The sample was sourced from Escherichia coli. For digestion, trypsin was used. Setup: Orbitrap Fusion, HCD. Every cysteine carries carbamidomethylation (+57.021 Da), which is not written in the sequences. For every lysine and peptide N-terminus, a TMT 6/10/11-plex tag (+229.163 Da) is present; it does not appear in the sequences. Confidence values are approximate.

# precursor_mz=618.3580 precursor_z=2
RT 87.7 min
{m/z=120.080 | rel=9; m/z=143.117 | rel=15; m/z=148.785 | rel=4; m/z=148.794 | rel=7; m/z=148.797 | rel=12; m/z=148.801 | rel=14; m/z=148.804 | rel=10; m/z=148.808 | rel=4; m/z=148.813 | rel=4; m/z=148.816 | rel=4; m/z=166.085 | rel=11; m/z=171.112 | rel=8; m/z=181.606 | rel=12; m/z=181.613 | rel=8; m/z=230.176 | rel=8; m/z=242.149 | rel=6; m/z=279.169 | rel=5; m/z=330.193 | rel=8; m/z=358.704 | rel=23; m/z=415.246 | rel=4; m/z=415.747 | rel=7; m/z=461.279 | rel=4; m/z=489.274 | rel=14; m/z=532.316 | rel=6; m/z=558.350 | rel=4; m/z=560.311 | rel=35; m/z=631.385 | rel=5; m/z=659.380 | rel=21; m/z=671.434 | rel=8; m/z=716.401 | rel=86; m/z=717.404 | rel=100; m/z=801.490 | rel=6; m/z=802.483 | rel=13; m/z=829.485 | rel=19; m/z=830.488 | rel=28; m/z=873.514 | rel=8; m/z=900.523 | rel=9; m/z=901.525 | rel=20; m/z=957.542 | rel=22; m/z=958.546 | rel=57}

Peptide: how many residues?
The peptide is 11 residues long.

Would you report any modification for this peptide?
Negative.

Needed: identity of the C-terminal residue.
Phenylalanine, symbol F.

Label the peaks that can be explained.
166.085 y1, 279.169 y2, 489.274 b3, 560.311 b4, 659.380 b5, 716.401 b6, 829.485 b7, 900.523 b8, 957.542 b9, 461.279 a3, 532.316 a4, 631.385 a5, 801.490 a7, 242.149 int. GLA, 120.080 imm(F)

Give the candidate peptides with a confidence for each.
AGMAVGLAGLF
How sure: 0.99
Other contenders: none in contention

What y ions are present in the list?
y1 and y2.

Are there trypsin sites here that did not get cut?
Count: 0.